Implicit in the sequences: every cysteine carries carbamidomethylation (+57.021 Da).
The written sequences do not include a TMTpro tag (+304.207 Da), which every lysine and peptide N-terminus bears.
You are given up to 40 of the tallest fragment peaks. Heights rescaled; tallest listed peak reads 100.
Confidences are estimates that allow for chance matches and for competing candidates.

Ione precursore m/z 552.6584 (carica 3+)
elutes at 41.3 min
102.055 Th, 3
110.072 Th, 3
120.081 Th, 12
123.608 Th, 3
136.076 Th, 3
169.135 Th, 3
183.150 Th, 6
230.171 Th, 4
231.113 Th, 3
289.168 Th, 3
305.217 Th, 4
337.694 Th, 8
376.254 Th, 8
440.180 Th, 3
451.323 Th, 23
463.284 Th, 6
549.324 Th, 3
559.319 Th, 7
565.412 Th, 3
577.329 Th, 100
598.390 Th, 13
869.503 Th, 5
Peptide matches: {"ASNPLAAEFK": 0.99}
Intensity explained: 81% | Bonds covered: 6 of 9 | From protein: Rho guanine nucleotide exchange factor 11 (Arhgef11, Q68FM7) | Protein positions: 978-987 | Organism: Mus musculus | Order taken from the database: P4-L5, A6-E8
Peak labels: y1 = 451.323 | y2 = 598.390 | y5 = 869.503 | b1 = 376.254 | b2 = 463.284 | b3 = 577.329 | b3-H2O = 559.319 | a3 = 549.324 | imm E = 102.055 | imm F = 120.081 | whole tag = 305.217

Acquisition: The specimen is from Mus musculus. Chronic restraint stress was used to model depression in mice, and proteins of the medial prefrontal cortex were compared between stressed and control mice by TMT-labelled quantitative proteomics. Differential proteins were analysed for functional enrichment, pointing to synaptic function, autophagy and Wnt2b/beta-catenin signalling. The sample: material: medial prefrontal cortex. Digest: trypsin. Instrument for these spectra: Orbitrap Fusion Lumos.